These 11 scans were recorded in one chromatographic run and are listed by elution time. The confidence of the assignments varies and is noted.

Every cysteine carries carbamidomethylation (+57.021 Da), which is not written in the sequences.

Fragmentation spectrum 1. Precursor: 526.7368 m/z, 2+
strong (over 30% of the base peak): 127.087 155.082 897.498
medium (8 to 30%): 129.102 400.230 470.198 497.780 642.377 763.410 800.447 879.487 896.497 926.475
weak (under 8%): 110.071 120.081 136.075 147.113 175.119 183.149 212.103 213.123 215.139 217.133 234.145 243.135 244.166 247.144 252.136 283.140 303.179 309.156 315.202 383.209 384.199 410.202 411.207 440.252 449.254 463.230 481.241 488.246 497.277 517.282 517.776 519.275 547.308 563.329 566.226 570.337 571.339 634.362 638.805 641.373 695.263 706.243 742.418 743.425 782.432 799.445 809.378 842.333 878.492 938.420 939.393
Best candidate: IPFEGCDSK 0.90
Monoisotopic mass: 1051.4644 Da
Error: -5.1 ppm
Protein: Mixed lineage kinase domain-like protein (Mlkl, Q9D2Y4)
Residues: 397-405
Organism: Mus musculus
Peaks accounted for: 120.081 immonium F, 129.102 y1-H2O, 147.113 y1, 183.149 a2, 234.145 y2, 470.198 y8++, 566.226 y5, 695.263 y6, 842.333 y7, 939.393 y8
Probable co-eluting peptide: GPPGTAGIPGAR, 2+, precursor 525.79. Ions: 155.082 b2, 175.119 y1, 252.136 b3, 303.179 y3, 309.156 b4, 400.230 y4, 410.202 b5, 481.241 b6, 570.337 y6, 641.373 y7, 742.418 y8, 799.445 y9, 896.497 y10

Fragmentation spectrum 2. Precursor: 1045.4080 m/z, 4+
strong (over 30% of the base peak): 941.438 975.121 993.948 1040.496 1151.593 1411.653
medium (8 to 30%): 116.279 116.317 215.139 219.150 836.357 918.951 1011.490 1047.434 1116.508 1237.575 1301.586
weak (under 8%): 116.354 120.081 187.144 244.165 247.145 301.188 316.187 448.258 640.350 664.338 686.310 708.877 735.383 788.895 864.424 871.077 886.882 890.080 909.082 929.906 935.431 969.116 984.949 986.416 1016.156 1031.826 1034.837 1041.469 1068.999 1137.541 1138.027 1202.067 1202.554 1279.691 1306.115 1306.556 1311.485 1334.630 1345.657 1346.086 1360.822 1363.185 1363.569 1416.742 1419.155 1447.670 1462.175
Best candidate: VFDDDSDDIEEEEEADEKECEDADDKEEDNDIDEK 0.60
Peaks accounted for: 120.081 immonium F, 219.150 a2, 247.145 b2, 1311.485 y33+++

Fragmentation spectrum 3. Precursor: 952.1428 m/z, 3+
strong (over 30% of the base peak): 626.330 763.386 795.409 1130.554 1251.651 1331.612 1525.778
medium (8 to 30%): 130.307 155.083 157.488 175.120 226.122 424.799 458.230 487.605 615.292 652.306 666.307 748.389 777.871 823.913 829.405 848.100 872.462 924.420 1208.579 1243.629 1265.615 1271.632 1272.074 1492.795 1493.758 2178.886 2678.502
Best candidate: GPTGSAGTSGPPGLAGPPGSPGPQGSTGPQGIR 0.60
Peaks accounted for: 155.083 b2, 175.120 y1, 626.330 y13++, 795.409 y17++, 823.913 y18++, 872.462 y9, 1208.579 b15, 1251.651 y13, 1265.615 b16, 1271.632 y29++

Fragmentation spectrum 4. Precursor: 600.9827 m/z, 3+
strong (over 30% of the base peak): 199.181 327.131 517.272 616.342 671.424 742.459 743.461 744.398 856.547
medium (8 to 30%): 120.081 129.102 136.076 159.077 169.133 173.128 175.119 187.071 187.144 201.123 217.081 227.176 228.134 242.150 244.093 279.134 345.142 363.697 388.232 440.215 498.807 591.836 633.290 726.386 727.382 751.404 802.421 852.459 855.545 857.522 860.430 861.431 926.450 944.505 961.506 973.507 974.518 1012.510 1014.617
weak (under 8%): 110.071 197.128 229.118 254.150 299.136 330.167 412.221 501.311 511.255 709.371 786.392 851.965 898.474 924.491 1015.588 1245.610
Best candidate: LLSELDDASLQVENVR 0.99
Monoisotopic mass: 1799.9265 Da
Error: -0.1 ppm
Protein: Utrophin (Utrn, E9Q6R7)
Residues: 1693-1708
Organism: Mus musculus
Peaks accounted for: 175.119 y1, 199.181 a2, 227.176 b2, 330.167 int LSE, 363.697 y6-H2O++, 388.232 y3, 517.272 y4, 616.342 y5, 726.386 y6-H2O, 727.382 y6-NH3, 744.398 y6, 786.392 b7, 926.450 b9-H2O, 1245.610 y11

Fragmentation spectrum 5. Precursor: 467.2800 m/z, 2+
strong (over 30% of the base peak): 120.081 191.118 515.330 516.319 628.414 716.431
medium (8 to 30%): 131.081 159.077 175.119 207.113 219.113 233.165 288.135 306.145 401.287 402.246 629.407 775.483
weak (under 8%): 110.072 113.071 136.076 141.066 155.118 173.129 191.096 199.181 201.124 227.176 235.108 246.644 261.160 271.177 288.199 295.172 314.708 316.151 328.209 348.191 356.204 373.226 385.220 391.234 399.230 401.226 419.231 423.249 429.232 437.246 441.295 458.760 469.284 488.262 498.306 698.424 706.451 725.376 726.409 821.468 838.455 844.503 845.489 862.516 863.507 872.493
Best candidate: ASFLLNLR 0.99
Monoisotopic mass: 932.5444 Da
Error: +1.2 ppm
Protein: Unconventional myosin-Ic (Myo1c, Q9WTI7)
Residues: 814-821
Organism: Mus musculus
Peaks accounted for: 120.081 immonium F, 131.081 a2, 141.066 b2-H2O, 159.077 b2, 175.119 y1, 199.181 int LL-CO, 207.113 int SF-CO, 227.176 int LL, 233.165 int FL-CO, 235.108 int SF, 261.160 int FL, 271.177 y2-NH3, 288.135 b3-H2O, 288.199 y2, 306.145 b3, 314.708 y5++, 348.191 int SFL, 385.220 y3-NH3, 391.234 a4, 402.246 y3, 419.231 b4, 423.249 y7-NH3++, 498.306 y4-NH3, 515.330 y4, 628.414 y5, 775.483 y6, 844.503 y7-H2O, 845.489 y7-NH3, 862.516 y7

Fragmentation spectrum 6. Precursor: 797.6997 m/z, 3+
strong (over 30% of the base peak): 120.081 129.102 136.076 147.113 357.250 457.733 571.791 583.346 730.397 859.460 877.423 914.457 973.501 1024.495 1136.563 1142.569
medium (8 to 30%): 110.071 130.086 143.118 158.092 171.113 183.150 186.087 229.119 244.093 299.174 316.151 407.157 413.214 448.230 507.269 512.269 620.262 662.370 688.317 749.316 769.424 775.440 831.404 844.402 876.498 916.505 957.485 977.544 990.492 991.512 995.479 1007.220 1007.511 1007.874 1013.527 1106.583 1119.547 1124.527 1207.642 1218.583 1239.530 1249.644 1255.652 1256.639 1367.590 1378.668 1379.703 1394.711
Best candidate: LNFHPEQEEDQFFSMVHEK 0.90
Monoisotopic mass: 2390.0637 Da
Error: +5.7 ppm
Protein: FAST kinase domain-containing protein 4 (Tbrg4, Q91YM4)
Residues: 377-395
Organism: Mus musculus
Peaks accounted for: 110.071 immonium H, 120.081 immonium F, 129.102 y1-H2O, 130.086 y1-NH3, 147.113 y1, 413.214 y3, 620.262 b10++, 749.316 b12-NH3++, 877.423 y7, 1024.495 y8, 1239.530 b10, 1367.590 b11
Probable co-eluting peptide: NALKQETEVELYNEFPEPIK, 3+, precursor 797.74. Ions: 186.087 b2, 299.174 b3, 357.250 y3, 583.346 y5, 859.460 y7, 914.457 b8, 973.501 y8, 1013.527 b9, 1136.563 y9, 1142.569 b10, 1249.644 y10, 1255.652 b11

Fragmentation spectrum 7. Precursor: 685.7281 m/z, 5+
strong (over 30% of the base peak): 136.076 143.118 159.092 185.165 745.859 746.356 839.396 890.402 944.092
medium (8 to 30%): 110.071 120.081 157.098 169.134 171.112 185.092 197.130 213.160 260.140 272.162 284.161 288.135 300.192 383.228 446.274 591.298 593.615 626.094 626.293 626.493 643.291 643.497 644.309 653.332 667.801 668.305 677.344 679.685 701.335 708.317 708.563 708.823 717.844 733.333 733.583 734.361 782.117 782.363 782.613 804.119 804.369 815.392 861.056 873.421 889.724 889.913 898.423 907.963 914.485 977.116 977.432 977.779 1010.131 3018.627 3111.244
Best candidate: LVSPVVYSQSSAHCMTFWYHMSGSHVGTLR 0.90
Monoisotopic mass: 3423.5951 Da
Error: +2.6 ppm
Protein: Neuropilin-1 (Nrp1, P97333)
Residues: 708-737
Organism: Mus musculus
Peaks accounted for: 110.071 immonium H, 120.081 immonium F, 136.076 immonium Y, 159.092 immonium W, 185.165 a2, 213.160 b2, 272.162 int GTL, 284.161 int VSP, 300.192 b3, 383.228 int VSPV, 446.274 y4, 591.298 y11++, 593.615 y15+++, 839.396 y14++, 889.724 y23+++, 889.913 y15++, 944.092 y24+++, 977.116 y25+++, 1010.131 y26+++

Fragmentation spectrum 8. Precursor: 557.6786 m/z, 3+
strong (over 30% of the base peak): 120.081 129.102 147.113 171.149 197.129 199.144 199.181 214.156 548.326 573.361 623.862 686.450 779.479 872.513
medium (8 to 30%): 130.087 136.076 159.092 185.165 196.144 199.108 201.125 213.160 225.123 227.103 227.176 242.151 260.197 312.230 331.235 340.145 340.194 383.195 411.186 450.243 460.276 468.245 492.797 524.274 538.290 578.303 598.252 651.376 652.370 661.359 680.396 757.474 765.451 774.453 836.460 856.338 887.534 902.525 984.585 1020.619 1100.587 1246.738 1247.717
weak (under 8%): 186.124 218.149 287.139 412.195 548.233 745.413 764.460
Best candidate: VVLLPELQPHLTLAK 0.99
Monoisotopic mass: 1670.0131 Da
Error: +0.5 ppm
Protein: Leukocyte receptor cluster member 9 (Leng9, Q8BTN6)
Residues: 422-436
Organism: Mus musculus
Peaks accounted for: 129.102 y1-H2O, 130.087 y1-NH3, 147.113 y1, 171.149 a2, 199.144 b2, 201.125 y2-NH3, 218.149 y2, 312.230 b3, 331.235 y3, 468.245 int PELQ, 623.862 y11++, 680.396 y12++, 779.479 y7, 1020.619 y9
Probable co-eluting peptide: QLDALLEALK, 2+, precursor 557.33. Ions: 242.151 b2, 260.197 y2, 460.276 y4, 573.361 y5, 686.450 y6, 872.513 y8

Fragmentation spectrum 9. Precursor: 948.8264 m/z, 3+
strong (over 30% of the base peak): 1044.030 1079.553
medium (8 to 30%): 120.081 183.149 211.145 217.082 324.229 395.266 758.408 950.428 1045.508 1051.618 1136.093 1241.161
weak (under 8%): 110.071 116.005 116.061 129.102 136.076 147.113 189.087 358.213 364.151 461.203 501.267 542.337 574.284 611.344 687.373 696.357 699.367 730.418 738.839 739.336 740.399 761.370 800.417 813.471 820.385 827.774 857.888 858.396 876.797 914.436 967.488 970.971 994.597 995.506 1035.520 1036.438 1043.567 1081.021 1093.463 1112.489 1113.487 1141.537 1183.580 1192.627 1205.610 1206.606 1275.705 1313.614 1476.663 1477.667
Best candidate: SEFPILAPGGGEGEEVSHGPPQVAELLK 0.90
Monoisotopic mass: 2843.4341 Da
Error: +8.2 ppm
Protein: A-kinase anchor protein 1, mitochondrial (Akap1, O08715)
Residues: 220-247
Organism: Mus musculus
Peaks accounted for: 110.071 immonium H, 120.081 immonium F, 129.102 y1-H2O, 147.113 y1, 183.149 int PI-CO, 189.087 a2, 211.145 int PI, 217.082 b2, 324.229 int PIL, 358.213 int FPI, 364.151 b3, 395.266 int PILA, 461.203 b4, 574.284 b5, 687.373 b6, 730.418 a7, 740.399 b7-H2O, 758.408 b7, 827.774 y25+++, 876.797 y26+++, 994.597 y9, 995.506 y20++, 1035.520 y21-NH3++, 1044.030 y21++, 1051.618 y10, 1079.553 y22++, 1136.093 y23++, 1192.627 y24++, 1241.161 y25++, 1275.705 y12

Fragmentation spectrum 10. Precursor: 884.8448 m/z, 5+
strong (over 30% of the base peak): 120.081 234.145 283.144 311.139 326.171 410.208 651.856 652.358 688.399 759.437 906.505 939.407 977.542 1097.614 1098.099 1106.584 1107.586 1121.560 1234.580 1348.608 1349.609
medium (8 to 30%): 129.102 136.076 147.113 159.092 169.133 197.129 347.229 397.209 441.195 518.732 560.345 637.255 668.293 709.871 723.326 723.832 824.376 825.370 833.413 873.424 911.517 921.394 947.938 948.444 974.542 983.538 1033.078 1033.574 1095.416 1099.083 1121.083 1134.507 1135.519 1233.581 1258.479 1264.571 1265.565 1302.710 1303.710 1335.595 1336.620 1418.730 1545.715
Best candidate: KTQLEHILLRPDTYIGSVEPLTQLMWVYDEDVGMNCR 0.60
Peaks accounted for: 136.076 immonium Y, 159.092 immonium W, 637.255 y5, 911.517 b15++, 974.542 b17-H2O++, 983.538 b17++, 1033.078 b18++, 1033.574 b18++ iso1, 1095.416 y9, 1097.614 b19++, 1258.479 y10
Probable co-eluting peptide: FYVPPTQEDGVDPVEAFAQNVLSK, 3+, precursor 884.11. Ions: 147.113 y1, 234.145 y2, 311.139 b2, 347.229 y3, 410.208 b3, 688.399 y6, 759.437 y7, 833.413 b7, 906.505 y8, 977.542 y9, 1106.584 y10, 1134.507 b10, 1233.581 b11, 1302.710 y12, 1348.608 b12

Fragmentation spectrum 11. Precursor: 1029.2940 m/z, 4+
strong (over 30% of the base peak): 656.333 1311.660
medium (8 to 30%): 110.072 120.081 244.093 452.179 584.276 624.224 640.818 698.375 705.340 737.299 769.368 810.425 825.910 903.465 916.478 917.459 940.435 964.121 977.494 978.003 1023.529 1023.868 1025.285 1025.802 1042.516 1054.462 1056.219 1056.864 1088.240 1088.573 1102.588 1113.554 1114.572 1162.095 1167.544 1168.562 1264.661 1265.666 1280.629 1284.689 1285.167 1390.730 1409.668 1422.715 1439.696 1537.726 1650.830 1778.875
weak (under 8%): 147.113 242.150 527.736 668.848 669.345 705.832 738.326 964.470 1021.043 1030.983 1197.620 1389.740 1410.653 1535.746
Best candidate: QANLVHFPPGFQPIPCKPLFFDLALNHVAFPPLEDK 0.60
Peaks accounted for: 110.072 immonium H, 120.081 immonium F, 147.113 y1, 668.848 b12++, 669.345 b12++ iso1, 698.375 y6, 810.425 b7, 916.478 y8, 978.003 y17-H2O++, 1284.689 y22++, 1389.740 y24++

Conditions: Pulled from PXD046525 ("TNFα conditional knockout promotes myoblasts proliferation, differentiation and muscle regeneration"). Taxon: Mus musculus. Experimental condition: material: primary myoblasts; genotype: floxed control (Tnf flox); time: 2 days differentiation; extract: nuclear protein fraction. For digestion, trypsin was used. Mass spectrometer Orbitrap Exploris 480, fragmentation HCD.